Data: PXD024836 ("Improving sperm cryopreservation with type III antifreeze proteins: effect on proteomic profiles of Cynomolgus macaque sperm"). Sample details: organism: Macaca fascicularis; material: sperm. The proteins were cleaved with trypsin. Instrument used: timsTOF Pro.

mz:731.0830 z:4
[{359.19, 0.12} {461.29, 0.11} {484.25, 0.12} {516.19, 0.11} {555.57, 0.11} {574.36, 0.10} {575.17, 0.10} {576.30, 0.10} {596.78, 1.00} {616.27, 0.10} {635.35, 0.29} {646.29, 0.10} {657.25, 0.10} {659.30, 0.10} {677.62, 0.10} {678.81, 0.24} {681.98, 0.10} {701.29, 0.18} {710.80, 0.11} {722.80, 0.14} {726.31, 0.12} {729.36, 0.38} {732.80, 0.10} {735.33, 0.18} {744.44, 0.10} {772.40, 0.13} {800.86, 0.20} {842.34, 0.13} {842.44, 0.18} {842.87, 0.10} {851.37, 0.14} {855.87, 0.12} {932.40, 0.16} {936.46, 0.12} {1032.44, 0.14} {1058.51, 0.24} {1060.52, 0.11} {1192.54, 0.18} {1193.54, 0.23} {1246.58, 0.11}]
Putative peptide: TEKPC[Carbamidomethyl]LLSEYTENYPC[Carbamidomethyl]YHSYLPR picked at isotope +1
Confidence: 0.85
Modifications: carbamidomethylation on C5 and carbamidomethylation on C16
Formula: C130H190N32O41S2
Calculated mass: 2919.3208 Da
Intensity explained: 46%
Neutral mass: 2920.303 Da (M+1 peak)
Residues the ladder does not order: T1-K3, P4-C5, S8-E9, Y10-E12, N13-Y14, P15-Y17, S19-R23
Peak labels: y5 635.35 | y6 772.40 | y9 1192.54 | y9^2 596.78 | y11^2 735.33 | b3 359.19 | b5 616.27 | b6 729.36 | b7 842.44 | b9 1058.51 | y9 M+1 1193.54